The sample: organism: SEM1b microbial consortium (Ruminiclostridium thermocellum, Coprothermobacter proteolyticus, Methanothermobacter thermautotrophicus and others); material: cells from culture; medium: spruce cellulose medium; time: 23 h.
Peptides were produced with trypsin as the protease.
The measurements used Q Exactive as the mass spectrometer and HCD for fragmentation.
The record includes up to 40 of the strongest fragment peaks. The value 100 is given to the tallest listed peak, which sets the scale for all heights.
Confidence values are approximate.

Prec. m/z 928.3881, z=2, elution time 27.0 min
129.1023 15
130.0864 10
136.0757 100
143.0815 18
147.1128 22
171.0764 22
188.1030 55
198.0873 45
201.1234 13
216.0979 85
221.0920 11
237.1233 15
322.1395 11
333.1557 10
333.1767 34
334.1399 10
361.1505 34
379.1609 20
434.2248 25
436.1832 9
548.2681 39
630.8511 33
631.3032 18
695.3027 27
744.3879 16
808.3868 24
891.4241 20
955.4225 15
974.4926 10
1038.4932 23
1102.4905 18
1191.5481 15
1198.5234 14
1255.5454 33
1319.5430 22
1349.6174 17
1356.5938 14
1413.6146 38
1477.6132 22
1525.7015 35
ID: NTYGTGC[Carbamidomethyl]FM[Oxidation]LM[Oxidation]NTGEK
Match probability: 0.99
PTMs: carbamidomethylation on C7, oxidation on M9 and oxidation on M11
Precursor error: +1.6 ppm
Share of listed intensity explained: 80%
Cleavages seen: 12 of 15
Source protein: Glycerol kinase (glpK, F4LVR2)
Interpreted peaks: imm(Y) = 136.0757, b2 = 216.0979, a2 = 188.1030, b2-H2O = 198.0873, y5 = 548.2681, y13-CH4SO = 1413.6146, y3 = 333.1767, b3-H2O = 361.1505, y11-CH4SO = 1255.5454, y6 = 695.3027, y4 = 434.2248, y7 = 808.3868, y9-CH4SO = 1038.4932, y11 = 1319.5430, y13 = 1477.6132, y1 = 147.1128, y8-CH4SO = 891.4241, b3 = 379.1609, y6-CH4SO = 631.3032, y9 = 1102.4905, y7-CH4SO = 744.3879, y1-H2O = 129.1023, y8 = 955.4225, y12-CH4SO = 1356.5938, y10-CH4SO = 1198.5234, int(YG) = 221.0920, int(TYG) = 322.1395, y1-NH3 = 130.0864, b4 = 436.1832